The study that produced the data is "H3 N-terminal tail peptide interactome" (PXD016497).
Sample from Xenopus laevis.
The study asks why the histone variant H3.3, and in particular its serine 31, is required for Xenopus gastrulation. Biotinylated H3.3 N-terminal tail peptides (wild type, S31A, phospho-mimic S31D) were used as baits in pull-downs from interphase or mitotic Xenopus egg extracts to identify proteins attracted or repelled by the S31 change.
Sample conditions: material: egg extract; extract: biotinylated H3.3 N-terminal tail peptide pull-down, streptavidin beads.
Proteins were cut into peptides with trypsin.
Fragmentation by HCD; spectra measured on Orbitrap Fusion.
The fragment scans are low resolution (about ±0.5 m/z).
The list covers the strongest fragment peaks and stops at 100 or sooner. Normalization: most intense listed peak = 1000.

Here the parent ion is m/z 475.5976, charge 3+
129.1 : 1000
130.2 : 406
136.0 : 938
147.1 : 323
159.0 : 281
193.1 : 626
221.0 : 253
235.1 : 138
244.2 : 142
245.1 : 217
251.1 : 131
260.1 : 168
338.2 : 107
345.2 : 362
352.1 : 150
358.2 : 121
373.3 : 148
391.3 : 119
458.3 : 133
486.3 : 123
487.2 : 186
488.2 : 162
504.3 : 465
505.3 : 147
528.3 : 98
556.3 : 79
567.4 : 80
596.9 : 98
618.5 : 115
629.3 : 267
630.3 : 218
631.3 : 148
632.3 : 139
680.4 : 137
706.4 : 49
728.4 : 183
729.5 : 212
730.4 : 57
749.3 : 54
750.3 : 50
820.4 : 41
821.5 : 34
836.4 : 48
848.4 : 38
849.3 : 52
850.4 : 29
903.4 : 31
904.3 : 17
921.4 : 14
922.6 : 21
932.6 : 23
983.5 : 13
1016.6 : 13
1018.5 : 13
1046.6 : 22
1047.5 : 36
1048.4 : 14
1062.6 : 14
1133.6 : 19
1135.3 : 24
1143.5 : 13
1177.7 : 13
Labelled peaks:
129.1,y1-H2O
136.0,imm. Y
147.1,y1
260.1,y2
373.3,y6²⁺
486.3,y4-H2O
487.2,y4-NH3
504.3,y4
505.3,y4 M+1
567.4,y10²⁺
680.4,b6
903.4,b8-H2O
904.3,b8-H2O M+1
921.4,b8
1018.5,b9
1046.6,y9
1133.6,y10
Likeliest peptide: KYSDADIKPFLK [0.99]
Mods: none
Calculated monoisotopic mass: 1423.7711 Da
Explained intensity: 41%
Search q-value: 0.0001
Measured neutral mass: 1423.771 Da
Stretches of unproven order: K1-Y2, D4-D6, I7-K8